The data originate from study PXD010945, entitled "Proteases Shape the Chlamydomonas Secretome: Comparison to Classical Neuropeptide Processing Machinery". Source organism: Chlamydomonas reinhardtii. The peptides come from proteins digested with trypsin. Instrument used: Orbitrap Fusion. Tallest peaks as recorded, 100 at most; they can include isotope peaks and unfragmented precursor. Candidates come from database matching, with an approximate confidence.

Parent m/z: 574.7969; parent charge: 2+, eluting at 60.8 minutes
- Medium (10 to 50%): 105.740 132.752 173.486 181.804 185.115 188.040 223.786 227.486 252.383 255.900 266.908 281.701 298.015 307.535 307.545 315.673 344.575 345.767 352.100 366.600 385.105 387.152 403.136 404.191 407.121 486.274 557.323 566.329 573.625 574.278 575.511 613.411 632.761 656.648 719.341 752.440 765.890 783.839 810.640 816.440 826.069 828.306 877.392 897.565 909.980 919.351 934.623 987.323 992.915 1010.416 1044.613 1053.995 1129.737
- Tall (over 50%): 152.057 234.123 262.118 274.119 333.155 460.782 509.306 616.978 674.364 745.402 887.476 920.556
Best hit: NFAAAAPLM(+15.99)AR - 90%
Mods: oxidation on M9 | Monoisotopic mass: 1147.5808 Da | Precursor error: -1.4 ppm | Share of listed intensity explained: 22% | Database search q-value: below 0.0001 | Precursor neutral mass: 1147.579 Da
Assignments:
ion	m/z
a2	234.123
b2	262.118
b3	333.155
b4	404.191
y6	674.364
y7	745.402
y8-CH4SO	752.440
y8	816.440
y9	887.476